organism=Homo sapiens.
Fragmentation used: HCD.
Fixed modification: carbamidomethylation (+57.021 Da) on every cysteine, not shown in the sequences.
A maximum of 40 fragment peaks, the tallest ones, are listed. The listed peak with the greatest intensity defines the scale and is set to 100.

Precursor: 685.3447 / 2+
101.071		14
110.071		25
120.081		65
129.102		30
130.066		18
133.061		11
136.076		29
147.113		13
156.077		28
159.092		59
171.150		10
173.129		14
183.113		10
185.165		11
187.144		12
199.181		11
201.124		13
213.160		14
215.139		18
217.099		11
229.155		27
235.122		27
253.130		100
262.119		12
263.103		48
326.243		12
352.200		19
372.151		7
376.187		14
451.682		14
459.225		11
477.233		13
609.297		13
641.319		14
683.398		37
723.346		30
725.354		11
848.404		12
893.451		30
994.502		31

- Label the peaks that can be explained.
  101.071: imm. Q, 110.071: imm. H, 120.081: imm. F, 156.077: y1, 187.144: int. LT-CO, 215.139: int. LT, 253.130: y2, 263.103: b2, 352.200: y3, 372.151: int. NEQ, 376.187: b3, 459.225: b4-H2O, 477.233: b4, 609.297: y5, 723.346: y6, 893.451: y8, 994.502: y9

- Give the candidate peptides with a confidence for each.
  FN[+0.9840]LTGLNEQVPH
Conf.: 99%
Other candidates: none

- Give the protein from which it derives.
  Casein kinase II subunit beta (CSNK2B, P67870), residues 34 to 45.